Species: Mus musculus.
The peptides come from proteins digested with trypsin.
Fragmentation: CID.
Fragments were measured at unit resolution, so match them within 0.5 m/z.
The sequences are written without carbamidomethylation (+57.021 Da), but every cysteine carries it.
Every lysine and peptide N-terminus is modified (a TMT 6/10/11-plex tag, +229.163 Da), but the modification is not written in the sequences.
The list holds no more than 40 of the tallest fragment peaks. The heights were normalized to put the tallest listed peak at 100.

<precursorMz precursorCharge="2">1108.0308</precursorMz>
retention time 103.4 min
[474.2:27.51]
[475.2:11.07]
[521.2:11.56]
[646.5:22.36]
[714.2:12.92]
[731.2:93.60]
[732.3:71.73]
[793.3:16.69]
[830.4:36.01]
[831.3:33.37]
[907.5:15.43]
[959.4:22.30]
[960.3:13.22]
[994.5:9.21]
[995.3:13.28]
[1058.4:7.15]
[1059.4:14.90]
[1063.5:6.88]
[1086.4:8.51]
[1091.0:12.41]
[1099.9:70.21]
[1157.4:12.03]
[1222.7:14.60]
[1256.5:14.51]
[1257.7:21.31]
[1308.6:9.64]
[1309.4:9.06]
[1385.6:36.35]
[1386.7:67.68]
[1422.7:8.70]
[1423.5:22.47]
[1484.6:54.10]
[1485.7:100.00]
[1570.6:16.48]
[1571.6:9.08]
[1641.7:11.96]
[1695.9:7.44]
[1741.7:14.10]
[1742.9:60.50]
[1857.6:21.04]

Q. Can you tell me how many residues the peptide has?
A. The peptide has 17 residues.

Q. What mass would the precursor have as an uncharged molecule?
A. The m/z less the proton mass (1.00728), all multiplied by 2, is 2214.047 Da.

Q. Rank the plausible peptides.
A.
* EDTAFNSYVEVPIGCER, probability 99%

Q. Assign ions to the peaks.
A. b2+ = 474.2; b2+ M+1 = 475.2; y4+ = 521.2; b4+ = 646.5; y6-NH3+ = 714.2; y6+ = 731.2; b5+ = 793.3; y7+ = 830.4; b6+ = 907.5; y8+ = 959.4; y8+ M+1 = 960.3; b7+ = 994.5; y9+ = 1058.4; precursor-NH3++ = 1099.9; b8+ = 1157.4; b9+ = 1256.5; y11+ = 1308.6; y11+ M+1 = 1309.4; b10+ = 1385.6; y12+ = 1422.7; b11+ = 1484.6; y15+ = 1741.7

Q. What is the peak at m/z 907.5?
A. m/z 907.5 is labelled b6+, which refers to the first 6 residues (EDTAFN), charge 1+.

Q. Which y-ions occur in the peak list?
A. y4, y6, y7, y8, y9, y11, y12 and y15.

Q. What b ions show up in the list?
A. b2, b4, b5, b6, b7, b8, b9, b10 and b11.